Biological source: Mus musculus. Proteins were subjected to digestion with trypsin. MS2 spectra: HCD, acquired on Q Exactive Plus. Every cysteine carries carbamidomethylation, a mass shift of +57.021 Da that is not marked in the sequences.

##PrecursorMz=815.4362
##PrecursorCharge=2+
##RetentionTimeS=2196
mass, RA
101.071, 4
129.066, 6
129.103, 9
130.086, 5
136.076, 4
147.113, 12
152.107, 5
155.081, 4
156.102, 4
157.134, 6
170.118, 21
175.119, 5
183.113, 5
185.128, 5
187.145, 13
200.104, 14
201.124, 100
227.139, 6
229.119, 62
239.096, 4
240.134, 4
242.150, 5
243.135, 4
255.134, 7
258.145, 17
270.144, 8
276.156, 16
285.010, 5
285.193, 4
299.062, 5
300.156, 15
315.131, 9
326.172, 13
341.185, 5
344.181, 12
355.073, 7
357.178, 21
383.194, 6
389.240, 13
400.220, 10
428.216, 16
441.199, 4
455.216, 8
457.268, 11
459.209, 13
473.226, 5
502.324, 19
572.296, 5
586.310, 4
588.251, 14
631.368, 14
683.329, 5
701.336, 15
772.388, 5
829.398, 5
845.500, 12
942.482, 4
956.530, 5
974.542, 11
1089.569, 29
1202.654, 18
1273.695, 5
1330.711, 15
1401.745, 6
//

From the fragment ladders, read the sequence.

Precursor at m/z 815.4362 and 2+, hence neutral mass 1628.858 Da.

The y series is read from the C-terminus and starts from water plus a proton (19.018):
y1 147.113: +128.095 = K
y2 276.156: +129.043 = E
y3 389.240: +113.084 = L/I
y4 502.324: +113.084 = L/I
y5 631.368: +129.044 = E
y 845.500: +214.132 = a gap that fits L/I + T (order open)
y 974.542: +129.042 = E
y 1089.569: +115.027 = D
y 1202.654: +113.085 = L/I
y 1273.695: +71.041 = A
y 1330.711: +57.016 = G
y 1401.745: +71.034 = A
From the last y ion to the whole peptide (MH+): 228.12 = a gap that fits D + L/I, or E + V (order open)

We read the b series from the N-terminus, starting from a proton (1.007):
b2 229.119: +228.112 = a gap that fits D + L/I, or E + V, or M + P (order open)
b3 300.156: +71.037 = A
b4 357.178: +57.022 = G
b5 428.216: +71.038 = A

Together the steps give [228.112]AGALDE[214.132]ELLEK, with each open stretch written as its mass. Each L may be isoleucine.

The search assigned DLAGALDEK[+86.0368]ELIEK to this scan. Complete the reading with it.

DL accounts for the 228.112 gap (calc. 228.111).
K[+86.0368] accounts for the 214.132 gap (calc. 214.132).
The peptide's calculated mass is 1628.851 Da.

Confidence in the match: strong
Ions assigned:
int AG-CO	101.071
int AG	129.066
y1-H2O	129.103
y1-NH3	130.086
y1	147.113
int LA-CO	157.134
int LA	185.128
int AGA	200.104
a2	201.124
b2	229.119
int LAG	242.150
int EL	243.135
y2-H2O	258.145
y2	276.156
b3	300.156
int EK[+86.0368]-H2O	326.172
int EK[+86.0368]	344.181
b4	357.178
y3	389.240
a5	400.220
b5	428.216
int DEK[+86.0368]-H2O	441.199
int EK[+86.0368]E-H2O	455.216
int K[+86.0368]EL	457.268
int DEK[+86.0368]	459.209
int EK[+86.0368]E	473.226
y4	502.324
int LDEK[+86.0368]	572.296
int EK[+86.0368]EL	586.310
int DEK[+86.0368]E	588.251
y5	631.368
y6	845.500
y7-H2O	956.530
y7	974.542
y8	1089.569
y9	1202.654
y10	1273.695
y11	1330.711
y12	1401.745